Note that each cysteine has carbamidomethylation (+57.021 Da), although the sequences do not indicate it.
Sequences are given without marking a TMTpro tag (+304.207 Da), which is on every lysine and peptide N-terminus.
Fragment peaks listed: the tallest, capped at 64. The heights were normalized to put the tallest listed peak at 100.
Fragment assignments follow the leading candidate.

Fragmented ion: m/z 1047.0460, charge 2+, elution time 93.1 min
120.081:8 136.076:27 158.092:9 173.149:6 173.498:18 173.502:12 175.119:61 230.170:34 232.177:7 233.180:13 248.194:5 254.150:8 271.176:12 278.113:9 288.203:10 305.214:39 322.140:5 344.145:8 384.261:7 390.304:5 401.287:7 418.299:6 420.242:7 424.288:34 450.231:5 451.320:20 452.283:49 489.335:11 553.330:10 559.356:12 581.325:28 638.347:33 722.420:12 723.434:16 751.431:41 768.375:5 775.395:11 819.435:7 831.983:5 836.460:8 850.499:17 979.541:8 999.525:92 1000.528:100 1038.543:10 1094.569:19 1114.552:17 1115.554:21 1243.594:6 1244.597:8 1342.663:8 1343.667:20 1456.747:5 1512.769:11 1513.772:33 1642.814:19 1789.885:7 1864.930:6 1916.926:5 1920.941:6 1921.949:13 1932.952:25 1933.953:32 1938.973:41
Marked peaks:
- y1 +R, 175.119
- y2 +L, 288.203
- y3 +L, 401.287
- y5 +GT, 559.356
- y6 +Y, 722.420
- y7 +N, 836.460
- y8 +Y, 999.525
- y9 +D, 1114.552
- y10 +E, 1243.594
- y11 +V, 1342.663
- y13 +GI, 1512.769
- b1 +F, 452.283
- b2 +E, 581.325
- b3 +G, 638.347
- b4 +I, 751.431
- b5 +V, 850.499
- b6 +E, 979.541
- b7 +D, 1094.569
- y1-NH3, 158.092
- y2-NH3, 271.176
- y3-NH3, 384.261
- y7-NH3, 819.435
- a1, 424.288
- a2, 553.330
- a4, 723.434
- p-NH3 2+, 1038.543
- int(YN), 278.113
- int(YGT), 322.140
- int(VED), 344.145
- imm F, 120.081
- imm Y, 136.076
- cleaved tag, 305.214
- y8 iso1, 1000.528
- y9 iso1, 1115.554
- y10 iso1, 1244.597
Rank 1: FEGIVEDYNYGTLLR
ID confidence: 99%
Chemical formula: C90[13C]7H146N20[15N]2O29 | Monoisotopic mass: 2092.0802 Da | Error: -1.3 ppm | Matched intensity: 66% | Bonds covered: 13 of 14 | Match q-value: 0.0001 | Measured neutral mass: 2092.077 Da

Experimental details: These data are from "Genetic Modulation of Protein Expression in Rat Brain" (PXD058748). The sample was prepared from Rattus norvegicus. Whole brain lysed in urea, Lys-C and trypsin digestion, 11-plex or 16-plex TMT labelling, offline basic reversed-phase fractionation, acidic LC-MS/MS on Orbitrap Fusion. Experimental condition: material: whole brain. The proteins underwent trypsin digestion. Instrument: Orbitrap Fusion; fragmentation: HCD.